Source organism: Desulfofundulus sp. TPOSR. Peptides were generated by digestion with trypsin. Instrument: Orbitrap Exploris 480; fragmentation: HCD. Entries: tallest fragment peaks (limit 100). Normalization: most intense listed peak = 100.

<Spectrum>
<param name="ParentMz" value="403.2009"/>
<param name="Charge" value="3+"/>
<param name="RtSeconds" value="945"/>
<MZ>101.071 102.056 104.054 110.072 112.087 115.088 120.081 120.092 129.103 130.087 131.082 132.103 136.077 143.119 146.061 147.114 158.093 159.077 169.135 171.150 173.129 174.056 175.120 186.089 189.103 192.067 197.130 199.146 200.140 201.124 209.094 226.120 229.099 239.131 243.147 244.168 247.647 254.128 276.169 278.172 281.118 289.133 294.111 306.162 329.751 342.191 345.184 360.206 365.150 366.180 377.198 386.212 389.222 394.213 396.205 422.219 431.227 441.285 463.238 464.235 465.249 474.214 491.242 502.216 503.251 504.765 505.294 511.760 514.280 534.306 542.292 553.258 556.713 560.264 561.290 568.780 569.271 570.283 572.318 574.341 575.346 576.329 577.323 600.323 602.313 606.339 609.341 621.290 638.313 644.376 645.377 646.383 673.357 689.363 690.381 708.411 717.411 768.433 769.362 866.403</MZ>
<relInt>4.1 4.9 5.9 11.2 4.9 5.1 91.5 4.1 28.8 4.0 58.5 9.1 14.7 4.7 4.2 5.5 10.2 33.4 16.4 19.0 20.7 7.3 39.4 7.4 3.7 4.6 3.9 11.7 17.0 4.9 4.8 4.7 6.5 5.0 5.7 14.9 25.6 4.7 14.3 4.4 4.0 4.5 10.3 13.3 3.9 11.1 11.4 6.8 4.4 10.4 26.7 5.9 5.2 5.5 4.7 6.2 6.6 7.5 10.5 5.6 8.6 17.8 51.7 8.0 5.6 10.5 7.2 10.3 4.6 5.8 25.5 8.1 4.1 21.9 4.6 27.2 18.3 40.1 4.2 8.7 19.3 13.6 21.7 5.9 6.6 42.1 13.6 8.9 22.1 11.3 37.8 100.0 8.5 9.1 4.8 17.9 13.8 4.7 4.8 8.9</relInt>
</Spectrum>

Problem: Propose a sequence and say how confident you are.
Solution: ANRPMFNAMR, high, 99%

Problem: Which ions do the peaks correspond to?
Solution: 120.081 (imm. F); 491.242 (y4+); 570.283 (b5+); 175.120 (y1+); 568.780 (y9++); 377.198 (y3+); 542.292 (a5+); 638.313 (y5+); 560.264 (y9-NH3++); 474.214 (y4-NH3+); 306.162 (y2+); 342.191 (b3+); 511.760 (y8++); 158.093 (a2+); 866.403 (y7+); 621.290 (y5-NH3+); 553.258 (b5-NH3+); 186.089 (b2+); 422.219 (b4-NH3+); 104.054 (imm. M); 503.251 (y8-NH3++); 112.087 (imm. R-NH3); 769.362 (y6+); 289.133 (y2-NH3+); 189.103 (y3++)